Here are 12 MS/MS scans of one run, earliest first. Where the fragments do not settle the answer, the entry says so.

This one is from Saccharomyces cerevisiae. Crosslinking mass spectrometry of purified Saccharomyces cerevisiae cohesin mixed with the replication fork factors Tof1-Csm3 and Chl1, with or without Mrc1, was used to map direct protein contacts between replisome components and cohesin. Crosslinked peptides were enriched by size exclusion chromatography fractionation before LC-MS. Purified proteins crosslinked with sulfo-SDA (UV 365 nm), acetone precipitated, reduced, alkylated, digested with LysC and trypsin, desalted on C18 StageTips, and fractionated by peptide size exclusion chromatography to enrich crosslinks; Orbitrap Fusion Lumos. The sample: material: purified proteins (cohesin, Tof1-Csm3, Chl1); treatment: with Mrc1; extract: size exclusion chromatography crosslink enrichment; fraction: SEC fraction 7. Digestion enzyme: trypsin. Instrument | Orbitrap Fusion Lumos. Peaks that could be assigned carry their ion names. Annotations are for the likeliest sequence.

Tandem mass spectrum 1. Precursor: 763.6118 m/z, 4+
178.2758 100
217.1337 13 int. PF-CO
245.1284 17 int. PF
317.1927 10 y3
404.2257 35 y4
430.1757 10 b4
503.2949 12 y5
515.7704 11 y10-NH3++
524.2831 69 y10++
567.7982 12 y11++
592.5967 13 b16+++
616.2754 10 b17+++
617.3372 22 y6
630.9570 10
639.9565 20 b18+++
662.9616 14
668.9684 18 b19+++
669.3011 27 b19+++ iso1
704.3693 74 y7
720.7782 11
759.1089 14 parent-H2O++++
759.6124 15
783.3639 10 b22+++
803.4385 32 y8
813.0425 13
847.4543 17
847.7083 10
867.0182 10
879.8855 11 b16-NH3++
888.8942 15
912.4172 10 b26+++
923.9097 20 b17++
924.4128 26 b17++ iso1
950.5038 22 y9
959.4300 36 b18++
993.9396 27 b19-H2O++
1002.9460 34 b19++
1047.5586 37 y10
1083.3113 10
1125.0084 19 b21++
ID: NPMSPSEQHSQHNSTLAASPFVSNVSAAR
Reliability: 0.90
Elemental formula: C127H199N41O45S | Share of listed intensity explained: 75%

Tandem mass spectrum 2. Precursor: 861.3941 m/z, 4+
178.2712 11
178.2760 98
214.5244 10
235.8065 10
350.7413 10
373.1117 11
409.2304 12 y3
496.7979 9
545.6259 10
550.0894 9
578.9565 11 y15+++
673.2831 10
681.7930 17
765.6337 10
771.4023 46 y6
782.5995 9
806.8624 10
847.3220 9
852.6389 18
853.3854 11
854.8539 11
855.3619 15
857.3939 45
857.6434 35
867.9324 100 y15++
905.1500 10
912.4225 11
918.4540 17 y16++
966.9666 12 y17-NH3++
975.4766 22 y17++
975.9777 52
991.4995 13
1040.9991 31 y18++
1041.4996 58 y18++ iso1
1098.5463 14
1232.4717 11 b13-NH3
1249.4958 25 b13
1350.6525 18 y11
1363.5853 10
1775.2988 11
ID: VTSSNSSGNEDGNLMNTPSTVSTDYLPQHPHR
Reliability: 0.90
Elemental formula: C141H220N44O55S | Share of listed intensity explained: 42%

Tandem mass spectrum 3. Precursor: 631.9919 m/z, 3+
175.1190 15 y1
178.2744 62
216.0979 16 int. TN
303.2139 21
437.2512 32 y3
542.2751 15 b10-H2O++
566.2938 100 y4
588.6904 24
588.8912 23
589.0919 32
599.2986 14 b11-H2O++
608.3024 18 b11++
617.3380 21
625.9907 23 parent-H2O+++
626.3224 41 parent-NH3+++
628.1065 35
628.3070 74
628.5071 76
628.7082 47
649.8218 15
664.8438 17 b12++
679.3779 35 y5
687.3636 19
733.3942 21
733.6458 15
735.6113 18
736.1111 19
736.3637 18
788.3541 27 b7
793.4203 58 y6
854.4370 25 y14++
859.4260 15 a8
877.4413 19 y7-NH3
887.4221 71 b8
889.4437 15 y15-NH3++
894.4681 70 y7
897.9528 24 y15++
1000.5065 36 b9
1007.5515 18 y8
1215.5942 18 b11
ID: VSNDRESVLTNIEVYR
Reliability: 0.99
Elemental formula: C80H132N24O29 | Share of listed intensity explained: 57%

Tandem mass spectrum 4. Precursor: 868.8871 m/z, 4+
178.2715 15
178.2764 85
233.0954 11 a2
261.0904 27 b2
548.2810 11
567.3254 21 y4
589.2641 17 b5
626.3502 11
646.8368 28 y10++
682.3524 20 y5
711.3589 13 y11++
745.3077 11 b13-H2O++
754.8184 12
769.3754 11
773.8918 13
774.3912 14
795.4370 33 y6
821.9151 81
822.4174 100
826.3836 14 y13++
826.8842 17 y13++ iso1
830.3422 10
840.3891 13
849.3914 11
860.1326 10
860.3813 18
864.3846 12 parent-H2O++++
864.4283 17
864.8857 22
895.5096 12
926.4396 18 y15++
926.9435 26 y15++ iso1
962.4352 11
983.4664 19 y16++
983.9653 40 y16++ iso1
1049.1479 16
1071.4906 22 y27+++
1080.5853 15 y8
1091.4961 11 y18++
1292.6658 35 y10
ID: METNIKTNEDDSENLSDDEPDWVIDTYRK
Reliability: 0.90
Elemental formula: C145H222N38O59S | Share of listed intensity explained: 45%

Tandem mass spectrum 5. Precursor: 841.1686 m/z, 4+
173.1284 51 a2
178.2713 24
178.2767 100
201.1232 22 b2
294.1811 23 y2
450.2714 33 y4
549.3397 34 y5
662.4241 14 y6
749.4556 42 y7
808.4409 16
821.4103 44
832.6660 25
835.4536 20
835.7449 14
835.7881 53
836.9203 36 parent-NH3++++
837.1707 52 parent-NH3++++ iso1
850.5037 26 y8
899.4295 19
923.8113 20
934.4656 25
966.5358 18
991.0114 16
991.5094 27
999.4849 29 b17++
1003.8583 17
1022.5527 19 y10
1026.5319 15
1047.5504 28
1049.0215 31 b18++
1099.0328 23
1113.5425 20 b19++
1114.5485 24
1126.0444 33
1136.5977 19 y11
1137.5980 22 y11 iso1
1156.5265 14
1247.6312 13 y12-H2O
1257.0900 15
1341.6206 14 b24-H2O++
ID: TVNTIIDLEKRPEDEDEVENGDTSLVGVFK
Reliability: 0.90
Elemental formula: C144H233N37O55 | Share of listed intensity explained: 46%

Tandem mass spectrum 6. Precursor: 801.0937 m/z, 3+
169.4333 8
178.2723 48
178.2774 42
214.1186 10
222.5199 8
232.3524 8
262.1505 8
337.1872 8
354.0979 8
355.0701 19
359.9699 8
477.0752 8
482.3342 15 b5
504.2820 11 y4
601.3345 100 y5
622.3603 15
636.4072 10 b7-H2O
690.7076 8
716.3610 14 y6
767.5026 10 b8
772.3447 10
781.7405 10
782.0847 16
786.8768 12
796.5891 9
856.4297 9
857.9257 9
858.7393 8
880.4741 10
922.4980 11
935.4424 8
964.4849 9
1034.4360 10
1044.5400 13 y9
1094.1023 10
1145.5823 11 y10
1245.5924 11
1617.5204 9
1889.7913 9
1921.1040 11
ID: IALLATAIGGPDYTSQIDPPPYK
Reliability: 0.90
Elemental formula: C111H173N25O34 | Share of listed intensity explained: 32%

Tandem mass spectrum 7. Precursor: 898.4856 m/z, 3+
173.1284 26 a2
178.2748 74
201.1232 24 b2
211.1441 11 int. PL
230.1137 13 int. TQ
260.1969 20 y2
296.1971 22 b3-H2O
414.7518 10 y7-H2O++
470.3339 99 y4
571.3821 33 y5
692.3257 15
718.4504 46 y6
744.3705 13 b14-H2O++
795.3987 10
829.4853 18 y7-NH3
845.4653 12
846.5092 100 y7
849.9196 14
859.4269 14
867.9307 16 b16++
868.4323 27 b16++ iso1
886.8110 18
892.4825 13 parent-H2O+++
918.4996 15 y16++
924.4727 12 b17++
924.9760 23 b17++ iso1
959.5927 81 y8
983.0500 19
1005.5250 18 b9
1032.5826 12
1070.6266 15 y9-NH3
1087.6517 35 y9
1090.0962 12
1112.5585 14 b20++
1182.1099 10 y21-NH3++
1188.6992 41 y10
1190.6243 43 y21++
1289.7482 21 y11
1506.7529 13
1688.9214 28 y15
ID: LSLDSDVKFPSNTTTQIQFTPLIK
Reliability: 0.99
Elemental formula: C122H197N29O39 | Share of listed intensity explained: 80%

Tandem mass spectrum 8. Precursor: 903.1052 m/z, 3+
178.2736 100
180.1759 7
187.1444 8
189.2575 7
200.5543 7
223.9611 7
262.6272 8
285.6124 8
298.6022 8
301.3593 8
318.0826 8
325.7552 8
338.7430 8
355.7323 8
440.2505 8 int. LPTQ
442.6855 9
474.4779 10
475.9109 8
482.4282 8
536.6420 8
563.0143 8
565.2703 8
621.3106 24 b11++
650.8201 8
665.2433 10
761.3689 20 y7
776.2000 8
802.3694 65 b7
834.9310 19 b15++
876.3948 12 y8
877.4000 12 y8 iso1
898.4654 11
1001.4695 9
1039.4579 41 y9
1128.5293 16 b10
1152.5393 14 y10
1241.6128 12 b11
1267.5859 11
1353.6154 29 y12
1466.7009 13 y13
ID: DRSENSLPTQLISNLYDGGEELEK
Reliability: 0.90
Elemental formula: C114H183N31O45 | Share of listed intensity explained: 47%

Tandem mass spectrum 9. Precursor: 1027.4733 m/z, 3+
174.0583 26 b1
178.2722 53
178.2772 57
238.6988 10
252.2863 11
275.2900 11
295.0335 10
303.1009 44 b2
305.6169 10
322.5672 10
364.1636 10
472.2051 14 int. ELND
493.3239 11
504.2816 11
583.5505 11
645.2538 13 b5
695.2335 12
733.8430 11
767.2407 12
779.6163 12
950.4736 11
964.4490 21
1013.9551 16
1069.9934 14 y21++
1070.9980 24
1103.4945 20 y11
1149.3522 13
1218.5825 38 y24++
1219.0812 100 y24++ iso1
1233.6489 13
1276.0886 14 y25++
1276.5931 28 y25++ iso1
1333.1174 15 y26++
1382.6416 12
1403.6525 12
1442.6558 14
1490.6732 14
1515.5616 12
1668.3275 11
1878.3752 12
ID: [Acetyl]-MELNDPSIISSSQFSGELSDSDTAAATHK
Reliability: 0.90
Elemental formula: C128H202N34O52S | Share of listed intensity explained: 42%

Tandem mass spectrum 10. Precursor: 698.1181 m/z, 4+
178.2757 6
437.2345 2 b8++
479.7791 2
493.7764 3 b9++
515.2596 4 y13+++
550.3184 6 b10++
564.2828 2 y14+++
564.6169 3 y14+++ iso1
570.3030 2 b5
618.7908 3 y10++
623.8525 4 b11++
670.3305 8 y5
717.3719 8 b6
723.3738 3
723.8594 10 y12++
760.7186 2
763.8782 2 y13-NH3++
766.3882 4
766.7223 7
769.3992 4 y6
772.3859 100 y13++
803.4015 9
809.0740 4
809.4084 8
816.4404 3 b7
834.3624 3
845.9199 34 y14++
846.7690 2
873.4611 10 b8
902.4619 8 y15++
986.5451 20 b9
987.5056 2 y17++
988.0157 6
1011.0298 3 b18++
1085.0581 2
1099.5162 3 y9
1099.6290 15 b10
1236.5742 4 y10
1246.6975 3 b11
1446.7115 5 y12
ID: KSPAWFVGLLFPPLHNSEVGFYQR
Reliability: 0.99
Elemental formula: C135H193N33O32 | Share of listed intensity explained: 82%

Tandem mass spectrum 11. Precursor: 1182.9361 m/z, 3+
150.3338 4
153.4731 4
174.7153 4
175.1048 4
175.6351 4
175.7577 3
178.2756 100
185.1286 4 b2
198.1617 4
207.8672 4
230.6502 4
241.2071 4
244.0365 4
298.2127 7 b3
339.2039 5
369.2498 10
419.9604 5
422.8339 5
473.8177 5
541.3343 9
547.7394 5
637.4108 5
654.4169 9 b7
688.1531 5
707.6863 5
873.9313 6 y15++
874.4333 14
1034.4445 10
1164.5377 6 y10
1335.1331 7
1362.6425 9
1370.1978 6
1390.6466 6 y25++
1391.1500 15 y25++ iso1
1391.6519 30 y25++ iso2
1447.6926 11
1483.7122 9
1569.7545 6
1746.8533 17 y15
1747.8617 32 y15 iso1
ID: IALLATAIGGPDYTSQIDPPPYKLGDDC[Carbamidomethyl]LAC[Carbamidomethyl]LK
Reliability: 0.60

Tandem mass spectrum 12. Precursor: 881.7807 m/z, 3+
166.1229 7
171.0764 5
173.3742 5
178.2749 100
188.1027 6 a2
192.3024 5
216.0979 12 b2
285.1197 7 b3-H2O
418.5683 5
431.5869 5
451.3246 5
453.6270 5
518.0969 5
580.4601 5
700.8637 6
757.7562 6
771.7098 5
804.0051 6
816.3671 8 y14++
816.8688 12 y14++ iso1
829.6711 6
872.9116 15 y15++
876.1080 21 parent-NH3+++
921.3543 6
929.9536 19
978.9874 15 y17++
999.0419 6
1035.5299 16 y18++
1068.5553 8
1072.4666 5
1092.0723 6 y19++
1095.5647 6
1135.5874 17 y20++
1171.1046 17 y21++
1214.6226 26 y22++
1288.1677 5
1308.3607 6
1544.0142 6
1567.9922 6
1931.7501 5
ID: NTSASILVLLGEFRESFTNSTNDK
Reliability: 0.90
Elemental formula: C114H183N31O41 | Share of listed intensity explained: 41%